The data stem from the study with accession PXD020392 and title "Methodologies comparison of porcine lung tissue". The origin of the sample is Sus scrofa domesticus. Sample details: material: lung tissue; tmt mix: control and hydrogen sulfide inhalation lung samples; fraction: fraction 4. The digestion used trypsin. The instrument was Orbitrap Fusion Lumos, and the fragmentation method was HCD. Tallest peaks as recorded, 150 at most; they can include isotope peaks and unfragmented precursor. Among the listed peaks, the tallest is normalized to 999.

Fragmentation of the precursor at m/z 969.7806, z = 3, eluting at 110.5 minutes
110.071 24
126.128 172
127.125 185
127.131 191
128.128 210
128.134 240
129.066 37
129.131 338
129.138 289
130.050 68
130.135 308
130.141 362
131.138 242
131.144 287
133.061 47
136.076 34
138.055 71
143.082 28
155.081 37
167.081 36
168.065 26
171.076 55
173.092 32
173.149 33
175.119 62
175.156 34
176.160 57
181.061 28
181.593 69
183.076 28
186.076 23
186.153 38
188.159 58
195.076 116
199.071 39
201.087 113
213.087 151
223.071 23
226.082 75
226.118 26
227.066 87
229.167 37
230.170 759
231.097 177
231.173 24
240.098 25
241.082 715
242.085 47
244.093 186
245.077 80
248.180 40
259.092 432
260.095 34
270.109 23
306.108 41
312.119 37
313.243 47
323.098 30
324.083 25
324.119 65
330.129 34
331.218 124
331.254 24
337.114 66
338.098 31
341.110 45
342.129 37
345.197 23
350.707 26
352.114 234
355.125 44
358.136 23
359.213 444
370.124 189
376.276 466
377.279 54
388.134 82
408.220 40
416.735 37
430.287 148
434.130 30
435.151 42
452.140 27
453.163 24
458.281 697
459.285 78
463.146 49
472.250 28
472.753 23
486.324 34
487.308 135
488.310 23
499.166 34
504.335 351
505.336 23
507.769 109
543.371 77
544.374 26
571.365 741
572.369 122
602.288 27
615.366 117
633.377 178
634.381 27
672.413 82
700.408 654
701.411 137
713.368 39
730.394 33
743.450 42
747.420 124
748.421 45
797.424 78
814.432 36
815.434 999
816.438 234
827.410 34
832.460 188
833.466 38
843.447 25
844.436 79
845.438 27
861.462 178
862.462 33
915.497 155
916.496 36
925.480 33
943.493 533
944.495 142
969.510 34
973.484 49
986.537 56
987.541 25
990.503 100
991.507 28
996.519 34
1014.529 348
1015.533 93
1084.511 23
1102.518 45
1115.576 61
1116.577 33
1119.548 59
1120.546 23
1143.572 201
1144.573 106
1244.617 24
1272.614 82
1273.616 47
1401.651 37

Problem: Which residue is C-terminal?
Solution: Residue: lysine (K).

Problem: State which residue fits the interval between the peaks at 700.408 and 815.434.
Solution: Spacing 115.026 -> aspartate (D), residue mass 115.027.

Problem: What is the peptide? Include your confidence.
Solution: (tmt)-EVLEDQAEEEEEEEENNEQK(tmt)
How sure: confident
Other candidates: none in contention

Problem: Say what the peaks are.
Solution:
m/z 376.276: y_1
m/z 504.335: y_2
m/z 633.377: y_3
m/z 747.420: y_4
m/z 861.462: y_5
m/z 990.503: y_6
m/z 1119.548: y_7
m/z 359.213: b_1
m/z 458.281: b_2
m/z 571.365: b_3
m/z 700.408: b_4
m/z 815.434: b_5
m/z 943.493: b_6
m/z 1014.529: b_7
m/z 1143.572: b_8
m/z 1272.614: b_9
m/z 1401.651: b_10
m/z 486.324: y_2-H2O
m/z 487.308: y_2-NH3
m/z 615.366: y_3-H2O
m/z 730.394: y_4-NH3
m/z 843.447: y_5-H2O
m/z 844.436: y_5-NH3
m/z 973.484: y_6-NH3
m/z 1102.518: y_7-NH3
m/z 797.424: b_5-H2O
m/z 925.480: b_6-H2O
m/z 996.519: b_7-H2O
m/z 331.218: a_1
m/z 430.287: a_2
m/z 543.371: a_3
m/z 672.413: a_4
m/z 915.497: a_6
m/z 986.537: a_7
m/z 1115.576: a_8
m/z 1244.617: a_9
m/z 173.092: int. AE-CO
m/z 183.076: int. AE-H2O
m/z 201.087: int. AE
m/z 227.066: int. ED-H2O
m/z 231.097: int. EE-CO
m/z 241.082: int. EE-H2O
m/z 244.093: int. DQ
m/z 245.077: int. ED
m/z 259.092: int. EE
m/z 312.119: int. AEE-H2O
m/z 330.129: int. AEE
m/z 358.136: int. ENN
m/z 370.124: int. EEE-H2O
m/z 388.134: int. EEE
m/z 230.170: intact tag
m/z 126.128: reporter
m/z 127.125: reporter
m/z 127.131: reporter
m/z 128.128: reporter
m/z 128.134: reporter
m/z 129.131: reporter
m/z 129.138: reporter
m/z 130.135: reporter
m/z 130.141: reporter
m/z 131.138: reporter
m/z 131.144: reporter
m/z 231.173: intact tag M+1
m/z 242.085: int. EE-H2O M+1
m/z 260.095: int. EE M+1
m/z 377.279: y_1 M+1
m/z 459.285: b_2 M+1
m/z 488.310: y_2-NH3 M+1
m/z 505.336: y_2 M+1
m/z 544.374: a_3 M+1
m/z 572.369: b_3 M+1
m/z 634.381: y_3 M+1
m/z 701.411: b_4 M+1
m/z 748.421: y_4 M+1
m/z 816.438: b_5 M+1
m/z 845.438: y_5-NH3 M+1
m/z 862.462: y_5 M+1
m/z 916.496: a_6 M+1
m/z 944.495: b_6 M+1
m/z 987.541: a_7 M+1
m/z 991.507: y_6 M+1
m/z 1015.533: b_7 M+1
m/z 1116.577: a_8 M+1
m/z 1120.546: y_7 M+1
m/z 1144.573: b_8 M+1
m/z 1273.616: b_9 M+1

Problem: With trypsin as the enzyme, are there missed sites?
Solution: Zero.

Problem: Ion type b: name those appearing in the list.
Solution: b1, b2, b3, b4, b5, b6, b7, b8, b9 and b10.

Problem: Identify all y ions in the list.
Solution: y1, y2, y3, y4, y5, y6 and y7.